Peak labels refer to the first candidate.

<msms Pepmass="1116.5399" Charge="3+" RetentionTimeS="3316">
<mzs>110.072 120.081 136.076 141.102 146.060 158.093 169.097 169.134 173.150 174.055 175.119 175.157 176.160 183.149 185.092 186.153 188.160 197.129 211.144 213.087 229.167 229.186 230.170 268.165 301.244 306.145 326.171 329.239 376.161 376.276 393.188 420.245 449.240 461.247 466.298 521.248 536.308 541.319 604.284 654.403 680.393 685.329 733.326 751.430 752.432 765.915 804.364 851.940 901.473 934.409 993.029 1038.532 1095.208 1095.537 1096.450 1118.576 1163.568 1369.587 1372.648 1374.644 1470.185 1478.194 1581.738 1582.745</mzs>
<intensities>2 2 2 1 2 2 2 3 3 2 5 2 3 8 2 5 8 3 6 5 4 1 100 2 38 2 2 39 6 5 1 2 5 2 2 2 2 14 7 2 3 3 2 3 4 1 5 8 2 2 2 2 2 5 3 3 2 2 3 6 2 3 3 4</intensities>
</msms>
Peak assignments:
y1 175.119
y2 393.188
y3 521.248
b1 329.239
b3 541.319
b4 654.403
b9(2+) 765.915
b11(2+) 851.940
b12(2+) 901.473
y1-NH3 158.093
y2-NH3 376.161
y4-CH4SO 604.284
y5-CH4SO 733.326
y6-CH4SO 804.364
y10-CH4SO 1369.587
y12-CH4SO 1581.738
a1 301.244
p-CH4SO(3+) 1095.208
PDI internal 326.171
imm. Y 136.076
intact tag 230.170
p-CH4SO(3+) M+1 1095.537
y12-CH4SO M+1 1582.745
Candidates, best first: {"(+229.16)-VPDITEC(+57.02)K(+229.16)EGDVLC(+57.02)IYEAEM(+15.99)QW(+31.99)R": 0.40}

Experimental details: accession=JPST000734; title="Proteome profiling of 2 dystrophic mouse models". The material is from Mus musculus. Conditions of this sample: strain: C57BL/6 background; material: tibialis anterior muscle; health: mixed: healthy and Duchenne muscular dystrophy models; multiplexed genotypes: wild type, mdx, mdx52 (3 mice each); fraction: IEF fraction 21. Digestion: trypsin. Recorded with HCD fragmentation (instrument: Q Exactive).